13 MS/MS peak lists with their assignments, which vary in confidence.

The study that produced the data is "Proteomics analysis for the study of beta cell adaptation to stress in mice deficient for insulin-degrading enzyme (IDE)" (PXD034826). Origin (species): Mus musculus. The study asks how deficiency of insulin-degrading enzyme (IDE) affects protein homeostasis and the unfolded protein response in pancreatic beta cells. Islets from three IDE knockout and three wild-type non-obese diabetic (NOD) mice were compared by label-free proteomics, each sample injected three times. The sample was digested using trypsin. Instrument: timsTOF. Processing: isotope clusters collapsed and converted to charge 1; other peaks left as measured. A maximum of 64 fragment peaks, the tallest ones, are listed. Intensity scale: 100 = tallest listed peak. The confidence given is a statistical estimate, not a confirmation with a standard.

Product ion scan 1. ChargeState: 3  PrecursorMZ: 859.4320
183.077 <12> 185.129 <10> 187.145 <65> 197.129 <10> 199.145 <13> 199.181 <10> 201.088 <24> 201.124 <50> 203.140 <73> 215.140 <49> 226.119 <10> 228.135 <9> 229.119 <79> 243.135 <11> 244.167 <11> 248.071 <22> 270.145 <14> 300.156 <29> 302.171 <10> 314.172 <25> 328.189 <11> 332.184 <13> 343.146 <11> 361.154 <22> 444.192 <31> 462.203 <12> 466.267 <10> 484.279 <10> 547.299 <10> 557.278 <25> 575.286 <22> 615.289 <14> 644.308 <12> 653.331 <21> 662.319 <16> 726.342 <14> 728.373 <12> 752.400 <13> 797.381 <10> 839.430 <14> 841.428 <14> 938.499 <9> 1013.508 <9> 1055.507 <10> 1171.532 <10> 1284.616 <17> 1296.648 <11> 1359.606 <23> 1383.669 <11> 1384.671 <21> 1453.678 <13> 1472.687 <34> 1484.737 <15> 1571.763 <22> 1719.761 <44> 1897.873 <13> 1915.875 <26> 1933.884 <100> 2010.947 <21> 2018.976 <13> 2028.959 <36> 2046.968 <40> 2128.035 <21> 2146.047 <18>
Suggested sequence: unassigned

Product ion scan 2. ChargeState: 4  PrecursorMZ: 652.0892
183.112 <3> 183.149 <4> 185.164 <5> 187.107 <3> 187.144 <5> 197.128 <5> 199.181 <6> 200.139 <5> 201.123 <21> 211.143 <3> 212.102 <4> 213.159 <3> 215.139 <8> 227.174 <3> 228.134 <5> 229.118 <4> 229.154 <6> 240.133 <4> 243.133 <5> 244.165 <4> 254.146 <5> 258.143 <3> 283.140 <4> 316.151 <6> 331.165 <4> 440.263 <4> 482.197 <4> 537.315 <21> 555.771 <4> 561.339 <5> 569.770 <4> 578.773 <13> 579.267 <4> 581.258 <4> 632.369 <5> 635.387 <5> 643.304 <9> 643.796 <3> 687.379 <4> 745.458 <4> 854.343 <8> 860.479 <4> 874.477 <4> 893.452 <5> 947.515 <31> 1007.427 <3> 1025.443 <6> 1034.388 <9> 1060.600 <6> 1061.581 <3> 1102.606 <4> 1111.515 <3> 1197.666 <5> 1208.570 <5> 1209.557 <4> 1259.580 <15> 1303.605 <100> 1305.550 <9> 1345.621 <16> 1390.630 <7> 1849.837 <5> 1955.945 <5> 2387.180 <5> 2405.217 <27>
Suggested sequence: [Carbamidomethyl]-TVESAHVQLAWEHISDLASSVLR (20%) / TVESAH[Carbamidomethyl]VQLAWEHISDLASSVLR (10%)
These differ only in where the modification sits.
Matched peaks, assuming the first: 561.339 [y5], 632.369 [y6 +A], 745.458 [y7 +L], 860.479 [y8 +D], 947.515 [y9 +S], 1060.600 [y10 +I], 1197.666 [y11 +H], 258.143 [b2 +[Carbamidomethyl]-TV], 240.133 [b2-18], 1955.945 [b17-18]

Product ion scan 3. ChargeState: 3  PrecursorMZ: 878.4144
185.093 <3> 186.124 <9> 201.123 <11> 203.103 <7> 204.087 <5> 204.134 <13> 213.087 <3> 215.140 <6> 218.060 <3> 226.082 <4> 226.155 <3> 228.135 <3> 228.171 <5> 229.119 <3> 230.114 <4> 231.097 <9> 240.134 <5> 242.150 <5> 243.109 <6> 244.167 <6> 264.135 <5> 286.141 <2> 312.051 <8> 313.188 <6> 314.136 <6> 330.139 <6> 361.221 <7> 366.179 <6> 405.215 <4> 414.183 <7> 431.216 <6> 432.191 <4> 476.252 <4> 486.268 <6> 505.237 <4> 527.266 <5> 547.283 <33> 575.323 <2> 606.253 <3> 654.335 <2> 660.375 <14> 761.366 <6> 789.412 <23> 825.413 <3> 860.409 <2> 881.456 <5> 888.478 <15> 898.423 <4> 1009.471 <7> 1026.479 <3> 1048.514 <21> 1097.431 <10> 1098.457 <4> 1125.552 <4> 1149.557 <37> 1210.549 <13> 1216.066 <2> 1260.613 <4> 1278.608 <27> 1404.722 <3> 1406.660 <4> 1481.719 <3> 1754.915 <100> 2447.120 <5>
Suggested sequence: [Carbamidomethyl]-KTETVC[Carbamidomethyl]TFQDGALVQHQQWDGK (35%)
Matched peaks: 204.134 [y2 +GK], 505.237 [y4 +WD], 761.366 [y6 +QQ], 898.423 [y7 +H], 1026.479 [y8 +Q], 1125.552 [y9 +V], 1481.719 [y13], 1009.471 [y17^2], 186.124 [b1 +[Carbamidomethyl]-K], 1216.066 [y21-17^2]

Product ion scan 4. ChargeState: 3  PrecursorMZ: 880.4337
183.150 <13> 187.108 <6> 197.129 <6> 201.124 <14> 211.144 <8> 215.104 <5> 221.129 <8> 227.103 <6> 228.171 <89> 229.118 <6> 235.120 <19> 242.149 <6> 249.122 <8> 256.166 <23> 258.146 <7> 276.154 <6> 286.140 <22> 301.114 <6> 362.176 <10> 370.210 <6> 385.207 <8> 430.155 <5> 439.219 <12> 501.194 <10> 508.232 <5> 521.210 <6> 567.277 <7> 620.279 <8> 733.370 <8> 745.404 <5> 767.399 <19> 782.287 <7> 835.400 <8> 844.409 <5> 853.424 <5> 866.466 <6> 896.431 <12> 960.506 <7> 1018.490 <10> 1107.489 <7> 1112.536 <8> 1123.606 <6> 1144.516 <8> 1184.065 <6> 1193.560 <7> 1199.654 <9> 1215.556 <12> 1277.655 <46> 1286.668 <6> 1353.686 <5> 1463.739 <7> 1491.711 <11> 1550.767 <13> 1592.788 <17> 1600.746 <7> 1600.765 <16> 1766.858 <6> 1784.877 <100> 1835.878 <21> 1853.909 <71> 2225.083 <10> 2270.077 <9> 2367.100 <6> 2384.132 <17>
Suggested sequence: [Carbamidomethyl]-VVNGEEAVPHSWPWQVSLQYEK (65%)
Matched peaks: 276.154 [y2 +EK], 439.219 [y3 +Y], 567.277 [y4 +Q], 767.399 [y6 +SL], 866.466 [y7 +V], 1277.655 [y10 +PWQ], 1463.739 [y11 +W], 1550.767 [y12 +S], 844.409 [y13^2 +H], 1784.877 [y14 +P], 2270.077 [y19], 2384.132 [y20 +N], 256.166 [b2 +[Carbamidomethyl]-VV], 370.210 [b3 +N], 258.146 [y2-18], 835.400 [y13-18^2], 1766.858 [y14-18], 2367.100 [y20-17], 1184.065 [y20-17^2], 228.171 [a2], 187.108 [internal-VS], 197.129 [internal-VP], 201.124 [internal-SL], 235.120 [internal-PH], 242.149 [internal-LQ], 301.114 [internal-NGE], 430.155 [internal-NGEE], 508.232 [internal-PHSW]

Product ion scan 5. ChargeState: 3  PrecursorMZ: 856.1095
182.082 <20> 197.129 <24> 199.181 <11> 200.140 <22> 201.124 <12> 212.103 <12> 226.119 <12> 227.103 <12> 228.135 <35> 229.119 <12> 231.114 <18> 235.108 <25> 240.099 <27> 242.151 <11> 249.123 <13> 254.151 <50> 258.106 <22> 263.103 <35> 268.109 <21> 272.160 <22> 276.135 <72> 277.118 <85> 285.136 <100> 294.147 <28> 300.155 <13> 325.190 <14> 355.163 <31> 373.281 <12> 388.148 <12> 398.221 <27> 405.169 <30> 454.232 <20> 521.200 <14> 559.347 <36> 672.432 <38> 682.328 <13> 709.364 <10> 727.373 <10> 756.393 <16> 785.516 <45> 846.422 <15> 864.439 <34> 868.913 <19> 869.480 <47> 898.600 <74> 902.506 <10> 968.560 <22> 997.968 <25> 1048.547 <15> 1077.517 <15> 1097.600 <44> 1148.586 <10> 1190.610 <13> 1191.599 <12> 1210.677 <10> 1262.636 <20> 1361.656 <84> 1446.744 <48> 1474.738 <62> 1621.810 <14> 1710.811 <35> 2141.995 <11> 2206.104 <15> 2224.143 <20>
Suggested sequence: VATAQDDITGDGTTSNVLIIGELLK plus a sodium ion in place of a proton (+21.982 Da), site not determined (40%)
Matched peaks: 373.281 [y3 +LLK], 559.347 [y5 +GE], 672.432 [y6 +I], 785.516 [y7 +I], 898.600 [y8 +L], 1048.547 [y20^2], 2224.143 [y21 +Q], 272.160 [b3 +VAT], 254.151 [b3-18], 325.190 [b4-18], 454.232 [b5-17], 300.155 [internal-IGE]

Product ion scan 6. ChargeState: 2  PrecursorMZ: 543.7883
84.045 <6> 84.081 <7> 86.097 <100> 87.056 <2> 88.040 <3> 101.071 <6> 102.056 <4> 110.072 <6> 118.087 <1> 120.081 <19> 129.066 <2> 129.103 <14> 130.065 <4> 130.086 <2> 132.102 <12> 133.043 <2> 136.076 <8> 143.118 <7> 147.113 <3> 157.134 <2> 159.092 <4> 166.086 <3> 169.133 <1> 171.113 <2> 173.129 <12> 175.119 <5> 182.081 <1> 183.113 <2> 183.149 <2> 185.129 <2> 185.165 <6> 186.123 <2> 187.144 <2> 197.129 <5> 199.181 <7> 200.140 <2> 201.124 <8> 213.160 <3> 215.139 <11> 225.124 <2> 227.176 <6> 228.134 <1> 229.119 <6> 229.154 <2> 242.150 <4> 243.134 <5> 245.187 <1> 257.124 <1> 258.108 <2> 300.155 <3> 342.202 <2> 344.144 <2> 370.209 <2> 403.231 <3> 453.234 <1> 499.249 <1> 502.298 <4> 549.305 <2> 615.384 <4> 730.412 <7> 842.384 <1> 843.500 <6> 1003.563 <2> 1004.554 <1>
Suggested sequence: LQQELDDLL (65%)
Matched peaks: 132.102 [y1 +L], 245.187 [y2 +L], 242.150 [b2 +LQ], 370.209 [b3 +Q], 499.249 [b4 +E], 842.384 [b7 +LDD], 227.176 [y2-18], 342.202 [y3-18], 225.124 [b2-17], 344.144 [internal-LDD], 84.045 [E-18 immonium], 86.097 [L/I immonium], 88.040 [D immonium], 101.071 [Q immonium], 102.056 [E immonium]

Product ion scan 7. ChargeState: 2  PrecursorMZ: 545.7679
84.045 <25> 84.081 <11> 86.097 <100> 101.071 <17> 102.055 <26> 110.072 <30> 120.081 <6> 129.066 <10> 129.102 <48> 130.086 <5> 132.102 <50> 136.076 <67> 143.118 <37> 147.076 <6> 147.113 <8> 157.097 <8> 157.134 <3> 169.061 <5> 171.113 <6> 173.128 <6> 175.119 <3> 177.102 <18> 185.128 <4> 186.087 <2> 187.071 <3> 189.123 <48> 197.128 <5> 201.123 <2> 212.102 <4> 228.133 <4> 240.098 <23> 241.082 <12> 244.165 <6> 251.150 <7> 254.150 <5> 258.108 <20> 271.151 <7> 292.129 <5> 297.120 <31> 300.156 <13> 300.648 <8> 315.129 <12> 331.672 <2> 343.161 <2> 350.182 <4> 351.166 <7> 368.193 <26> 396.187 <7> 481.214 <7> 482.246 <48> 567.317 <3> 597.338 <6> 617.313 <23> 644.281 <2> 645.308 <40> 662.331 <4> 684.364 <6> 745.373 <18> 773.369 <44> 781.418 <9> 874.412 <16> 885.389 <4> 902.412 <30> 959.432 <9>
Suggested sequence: RGGPNYQEGL (99%)
Matched peaks: 132.102 [y1 +L], 189.123 [y2 +G], 271.151 [b3 +RGG], 482.246 [b5 +PN], 645.308 [b6 +Y], 773.369 [b7 +Q], 902.412 [b8 +E], 959.432 [b9 +G], 171.113 [y2-18], 300.156 [y3-18], 885.389 [b8-17], 617.313 [a6], 745.373 [a7], 874.412 [a8], 169.061 [internal-EG-18], 187.071 [internal-EG], 212.102 [internal-PN], 240.098 [internal-QE-18], 258.108 [internal-QE], 292.129 [internal-YQ], 297.120 [internal-QEG-18], 315.129 [internal-QEG], 84.045 [E-18 immonium], 86.097 [L/I immonium], 101.071 [Q immonium], 102.055 [E immonium], 136.076 [Y immonium]

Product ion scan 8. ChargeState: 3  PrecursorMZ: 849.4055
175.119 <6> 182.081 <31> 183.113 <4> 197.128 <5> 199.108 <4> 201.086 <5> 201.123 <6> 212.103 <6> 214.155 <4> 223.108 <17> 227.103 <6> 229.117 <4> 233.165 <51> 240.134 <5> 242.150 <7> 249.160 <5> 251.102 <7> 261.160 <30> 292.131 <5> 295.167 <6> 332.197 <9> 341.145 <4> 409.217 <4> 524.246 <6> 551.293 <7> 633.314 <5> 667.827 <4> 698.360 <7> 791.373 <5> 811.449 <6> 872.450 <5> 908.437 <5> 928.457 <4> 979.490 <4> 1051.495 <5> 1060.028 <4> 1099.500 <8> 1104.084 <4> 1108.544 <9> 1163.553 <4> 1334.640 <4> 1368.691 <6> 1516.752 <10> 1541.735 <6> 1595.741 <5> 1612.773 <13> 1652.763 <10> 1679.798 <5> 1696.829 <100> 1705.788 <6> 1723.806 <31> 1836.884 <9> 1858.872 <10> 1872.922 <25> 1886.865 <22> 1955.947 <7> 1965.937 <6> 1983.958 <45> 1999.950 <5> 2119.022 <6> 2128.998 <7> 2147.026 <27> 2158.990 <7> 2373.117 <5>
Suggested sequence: [Carbamidomethyl]-SKDGGGDGGRAELNPWPEYINTR (15%) / SKDGGGD[Carbamidomethyl]GGRAELNPWPEYINTR (10%) / SKD[Carbamidomethyl]GGGDGGRAELNPWPEYINTR (10%)
These differ only in where the modification sits.
Matched peaks, assuming the first: 175.119 [y1 +R], 908.437 [y15^2], 1872.922 [y16 +G], 1051.495 [y19^2 +GGD], 2158.990 [y20 +G], 223.108 [b4^2], 928.457 [y16-17^2]

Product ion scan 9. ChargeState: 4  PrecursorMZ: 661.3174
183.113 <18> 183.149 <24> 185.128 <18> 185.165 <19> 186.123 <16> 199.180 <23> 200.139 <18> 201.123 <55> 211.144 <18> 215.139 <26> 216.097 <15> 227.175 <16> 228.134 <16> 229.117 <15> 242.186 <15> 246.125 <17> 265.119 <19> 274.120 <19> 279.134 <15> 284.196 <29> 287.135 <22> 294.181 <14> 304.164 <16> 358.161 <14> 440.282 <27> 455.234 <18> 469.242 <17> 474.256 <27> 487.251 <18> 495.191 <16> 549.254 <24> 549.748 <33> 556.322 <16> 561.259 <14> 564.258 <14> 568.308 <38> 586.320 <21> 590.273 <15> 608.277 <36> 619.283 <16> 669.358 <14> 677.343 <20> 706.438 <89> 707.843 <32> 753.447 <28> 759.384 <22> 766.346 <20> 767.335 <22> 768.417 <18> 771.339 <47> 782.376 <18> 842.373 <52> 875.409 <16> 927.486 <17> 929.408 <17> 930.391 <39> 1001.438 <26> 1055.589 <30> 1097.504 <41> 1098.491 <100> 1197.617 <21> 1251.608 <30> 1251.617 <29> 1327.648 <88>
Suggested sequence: [Carbamidomethyl]-AHDGGIYAISWSPDSTHLLSASGDK (30%)
Matched peaks: 564.258 [y6], 677.343 [y7 +L], 927.486 [y9 +HL], 1327.648 [y13], 707.843 [y14^2 +S], 495.191 [b5], 608.277 [b6 +I], 771.339 [b7 +Y], 842.373 [b8 +A], 274.120 [y6-17^2], 590.273 [b6-18], 216.097 [internal-ASG], 228.134 [internal-GGI]

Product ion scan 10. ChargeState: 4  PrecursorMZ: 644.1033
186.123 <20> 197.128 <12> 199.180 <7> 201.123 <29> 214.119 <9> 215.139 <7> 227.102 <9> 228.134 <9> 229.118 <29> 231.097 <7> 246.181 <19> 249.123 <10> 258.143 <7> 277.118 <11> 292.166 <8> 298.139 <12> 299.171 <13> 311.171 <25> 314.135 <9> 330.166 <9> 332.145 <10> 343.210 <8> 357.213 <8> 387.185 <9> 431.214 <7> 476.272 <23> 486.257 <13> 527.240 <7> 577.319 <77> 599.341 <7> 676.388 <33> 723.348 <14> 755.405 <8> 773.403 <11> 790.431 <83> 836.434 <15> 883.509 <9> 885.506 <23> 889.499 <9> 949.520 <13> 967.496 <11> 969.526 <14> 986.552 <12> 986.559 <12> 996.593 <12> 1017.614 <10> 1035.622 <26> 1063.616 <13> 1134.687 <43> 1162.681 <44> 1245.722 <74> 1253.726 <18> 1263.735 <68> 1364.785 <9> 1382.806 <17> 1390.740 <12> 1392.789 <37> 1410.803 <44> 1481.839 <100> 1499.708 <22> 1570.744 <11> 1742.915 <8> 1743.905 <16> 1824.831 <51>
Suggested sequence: VETGILRP[Oxidation]GMVVTFAPVNVTTEVK (30%) / VETGILRPGM[Oxidation]VVTFAPVNVTTEVK (10%)
These differ only in where the modification sits.
Matched peaks, assuming the first: 246.181 [y2 +VK], 476.272 [y4 +TE], 577.319 [y5 +T], 676.388 [y6 +V], 790.431 [y7 +N], 889.499 [y8 +V], 986.552 [y9 +P], 229.118 [b2 +VE], 330.166 [b3 +T], 387.185 [b4 +G], 949.520 [b18^2], 357.213 [y3-18], 773.403 [y7-17], 969.526 [y9-17], 201.123 [a2], 311.171 [internal-PVN], 314.135 [internal-TTE-18], 332.145 [internal-TTE], 431.214 [internal-VTTE]

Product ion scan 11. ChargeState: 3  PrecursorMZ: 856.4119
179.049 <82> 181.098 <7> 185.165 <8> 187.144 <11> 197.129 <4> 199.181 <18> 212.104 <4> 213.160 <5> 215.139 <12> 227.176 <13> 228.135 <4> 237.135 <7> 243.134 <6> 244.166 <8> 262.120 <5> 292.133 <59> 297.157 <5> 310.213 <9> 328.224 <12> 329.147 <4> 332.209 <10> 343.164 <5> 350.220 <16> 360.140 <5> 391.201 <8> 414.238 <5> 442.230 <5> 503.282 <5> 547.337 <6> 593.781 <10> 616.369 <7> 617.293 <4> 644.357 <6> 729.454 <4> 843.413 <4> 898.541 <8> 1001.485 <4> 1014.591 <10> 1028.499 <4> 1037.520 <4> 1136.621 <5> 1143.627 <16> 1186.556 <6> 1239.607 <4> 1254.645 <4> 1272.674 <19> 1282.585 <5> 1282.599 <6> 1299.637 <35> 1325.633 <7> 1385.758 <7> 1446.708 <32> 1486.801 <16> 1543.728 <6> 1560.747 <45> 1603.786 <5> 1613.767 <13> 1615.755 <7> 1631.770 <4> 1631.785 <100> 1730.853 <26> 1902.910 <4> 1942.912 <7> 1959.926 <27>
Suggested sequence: no confident match

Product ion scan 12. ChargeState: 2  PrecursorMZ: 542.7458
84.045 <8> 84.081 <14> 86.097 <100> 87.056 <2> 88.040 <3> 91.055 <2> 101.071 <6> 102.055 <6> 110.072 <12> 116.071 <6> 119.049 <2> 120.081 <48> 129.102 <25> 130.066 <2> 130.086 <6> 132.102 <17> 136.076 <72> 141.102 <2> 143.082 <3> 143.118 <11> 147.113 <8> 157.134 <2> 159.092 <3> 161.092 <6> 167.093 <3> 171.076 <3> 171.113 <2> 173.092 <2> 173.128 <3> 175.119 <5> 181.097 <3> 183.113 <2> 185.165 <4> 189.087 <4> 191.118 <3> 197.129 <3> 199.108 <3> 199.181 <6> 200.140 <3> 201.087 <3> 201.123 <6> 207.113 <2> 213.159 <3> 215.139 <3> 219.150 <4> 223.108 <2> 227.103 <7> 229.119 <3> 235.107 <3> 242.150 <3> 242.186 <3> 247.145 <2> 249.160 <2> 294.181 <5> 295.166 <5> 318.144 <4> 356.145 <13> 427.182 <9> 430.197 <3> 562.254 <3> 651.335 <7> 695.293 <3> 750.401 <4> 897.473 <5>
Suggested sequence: no reliable match

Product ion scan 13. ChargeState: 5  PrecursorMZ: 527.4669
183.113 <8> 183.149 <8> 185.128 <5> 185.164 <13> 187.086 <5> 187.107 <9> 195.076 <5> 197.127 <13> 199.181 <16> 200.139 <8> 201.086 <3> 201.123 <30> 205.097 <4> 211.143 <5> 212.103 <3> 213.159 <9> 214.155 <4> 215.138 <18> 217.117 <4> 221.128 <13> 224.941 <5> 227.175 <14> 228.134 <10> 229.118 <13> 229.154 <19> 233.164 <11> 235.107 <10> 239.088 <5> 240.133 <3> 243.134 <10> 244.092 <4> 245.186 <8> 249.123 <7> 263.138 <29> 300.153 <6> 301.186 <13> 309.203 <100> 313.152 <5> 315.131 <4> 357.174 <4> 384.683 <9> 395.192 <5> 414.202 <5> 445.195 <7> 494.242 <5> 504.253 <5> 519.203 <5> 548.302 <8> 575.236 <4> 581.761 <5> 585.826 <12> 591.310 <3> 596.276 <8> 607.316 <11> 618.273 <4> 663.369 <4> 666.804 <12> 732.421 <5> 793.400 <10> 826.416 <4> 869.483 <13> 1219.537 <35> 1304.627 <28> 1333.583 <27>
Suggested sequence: VIHDNFGIVEGLMTTVHAITATQK and a calcium ion in place of two protons (+37.947 Da), position not fixed by the fragments (40%)
Matched peaks: 548.302 [y5], 732.421 [y7 +AI], 869.483 [y8 +H], 585.826 [y11^2 +TTV], 213.159 [b2 +VI], 581.761 [b10^2], 1219.537 [b11 +G], 185.164 [a2]